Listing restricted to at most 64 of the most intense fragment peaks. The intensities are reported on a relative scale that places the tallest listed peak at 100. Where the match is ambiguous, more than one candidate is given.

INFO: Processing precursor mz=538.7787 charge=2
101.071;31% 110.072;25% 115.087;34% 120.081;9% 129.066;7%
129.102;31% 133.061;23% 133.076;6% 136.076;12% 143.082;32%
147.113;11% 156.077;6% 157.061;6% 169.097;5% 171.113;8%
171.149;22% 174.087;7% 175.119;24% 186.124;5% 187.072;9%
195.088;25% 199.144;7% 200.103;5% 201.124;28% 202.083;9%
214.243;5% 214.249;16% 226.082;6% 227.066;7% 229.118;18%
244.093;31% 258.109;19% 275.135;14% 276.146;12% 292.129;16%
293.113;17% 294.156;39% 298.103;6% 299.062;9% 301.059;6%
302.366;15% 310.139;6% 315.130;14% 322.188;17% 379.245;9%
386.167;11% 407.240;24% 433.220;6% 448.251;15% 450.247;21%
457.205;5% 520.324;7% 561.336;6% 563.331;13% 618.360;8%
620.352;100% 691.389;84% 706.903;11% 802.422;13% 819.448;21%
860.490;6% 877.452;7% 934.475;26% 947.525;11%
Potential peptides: {"AADQAGIQFR": "almost certain, 99%"}
Modifications: none
Calculated monoisotopic mass: 1075.5411 Da
Error: +1.7 ppm
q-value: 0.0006
Source protein: tRNA uridine 5-carboxymethylaminomethyl modification enzyme MnmG (mnmG, Q5ZRJ2)
Position in protein: 73-82
Species: Legionella pneumophila
Observed mass: 1075.543 Da
Order not fixed by the main ion series: none
What each peak is: 175.119 is y1; 322.188 is y2; 450.247 is y3; 563.331 is y4; 620.352 is y5; 691.389 is y6; 819.448 is y7; 934.475 is y8; 143.082 is b2; 258.109 is b3; 386.167 is b4; 457.205 is b5; 433.220 is y3-NH3; 802.422 is y7-NH3; 115.087 is a2; 129.066 is int. AG; 171.113 is int. GI; 187.072 is int. AD; 200.103 is int. QA; 244.093 is int. DQ; 315.130 is int. ADQ; 101.071 is immonium Q; 120.081 is immonium F

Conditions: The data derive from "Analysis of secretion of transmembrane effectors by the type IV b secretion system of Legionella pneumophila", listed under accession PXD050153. The material is from Legionella pneumophila. The proteins were cleaved with trypsin. Acquisition: HCD on Q Exactive.